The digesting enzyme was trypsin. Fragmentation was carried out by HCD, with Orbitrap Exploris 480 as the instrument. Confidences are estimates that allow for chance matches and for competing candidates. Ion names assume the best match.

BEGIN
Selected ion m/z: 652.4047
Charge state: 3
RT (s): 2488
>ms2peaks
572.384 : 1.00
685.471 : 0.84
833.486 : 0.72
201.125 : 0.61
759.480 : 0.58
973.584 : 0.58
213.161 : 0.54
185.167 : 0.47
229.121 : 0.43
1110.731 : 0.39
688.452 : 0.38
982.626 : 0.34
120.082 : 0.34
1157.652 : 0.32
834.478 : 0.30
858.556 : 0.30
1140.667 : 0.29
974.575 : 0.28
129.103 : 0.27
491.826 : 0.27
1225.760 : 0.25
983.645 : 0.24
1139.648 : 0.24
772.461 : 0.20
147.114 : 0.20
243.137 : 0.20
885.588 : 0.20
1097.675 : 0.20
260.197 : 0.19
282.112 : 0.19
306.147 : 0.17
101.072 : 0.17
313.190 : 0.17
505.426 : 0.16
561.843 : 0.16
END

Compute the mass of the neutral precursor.
It comes to 1954.192 Da, via (m/z − 1.00728) × 3.

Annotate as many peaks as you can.
120.08: F immonium
129.10: y1-H2O
147.11: y1
185.17: internal-LV-CO
201.13: internal-LS
213.16: internal-LV
260.20: y2
306.15: internal-SFA
313.19: internal-GGVV
491.83: y10(2+)
572.38: y6
685.47: y7
688.45: b6
759.48: b7
858.56: b8
885.59: y9
973.58: b9
982.63: y10
1097.68: y11
1139.65: b11-H2O
1140.67: b11-NH3
1157.65: b11

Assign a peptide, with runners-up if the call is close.
* KLVLSFAVDPSIIGGVVLK (prob. 99%)

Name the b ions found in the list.
b6, b7, b8, b9 and b11.